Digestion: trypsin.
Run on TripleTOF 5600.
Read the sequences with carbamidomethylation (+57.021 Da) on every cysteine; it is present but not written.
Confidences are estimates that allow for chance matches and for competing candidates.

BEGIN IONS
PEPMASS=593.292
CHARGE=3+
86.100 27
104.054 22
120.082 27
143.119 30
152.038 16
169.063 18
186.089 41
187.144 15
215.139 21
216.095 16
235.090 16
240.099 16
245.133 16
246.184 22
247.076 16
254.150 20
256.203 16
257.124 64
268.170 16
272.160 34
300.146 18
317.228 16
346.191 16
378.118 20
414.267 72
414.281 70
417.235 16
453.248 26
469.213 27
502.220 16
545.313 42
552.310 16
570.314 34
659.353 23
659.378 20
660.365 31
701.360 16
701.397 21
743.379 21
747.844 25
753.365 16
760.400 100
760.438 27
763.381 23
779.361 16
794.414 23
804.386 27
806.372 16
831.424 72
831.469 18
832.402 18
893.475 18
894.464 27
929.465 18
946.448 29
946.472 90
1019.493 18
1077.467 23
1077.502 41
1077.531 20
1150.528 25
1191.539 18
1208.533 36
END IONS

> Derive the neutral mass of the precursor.
1776.854 Da, calculated as (m/z − 1.00728) × 3.

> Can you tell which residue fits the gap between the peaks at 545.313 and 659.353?
A gap of 114.040 fits asparagine (N), residue mass 114.043.

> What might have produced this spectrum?
  GQAVTLMMDATNMPAVK - almost certain, 99%

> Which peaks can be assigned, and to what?
246.18 -> y2, 414.27 -> y4, 545.31 -> y5, 659.35 -> y6, 760.40 -> y7, 831.42 -> y8, 946.47 -> y9, 1077.50 -> y10, 1208.53 -> y11, 186.09 -> b2, 257.12 -> b3, 570.31 -> b6, 701.36 -> b7, 832.40 -> b8, 743.38 -> y7-NH3, 1191.54 -> y11-NH3, 169.06 -> b2-NH3, 240.10 -> b3-NH3, 552.31 -> b6-H2O, 187.14 -> internal TL-CO, 215.14 -> internal TL, 216.10 -> internal TN, 245.13 -> internal LM, 247.08 -> internal MD, 254.15 -> internal AVT-H2O, 272.16 -> internal AVT, 104.05 -> Imm-M

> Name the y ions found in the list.
y2, y4, y5, y6, y7, y8, y9, y10 and y11.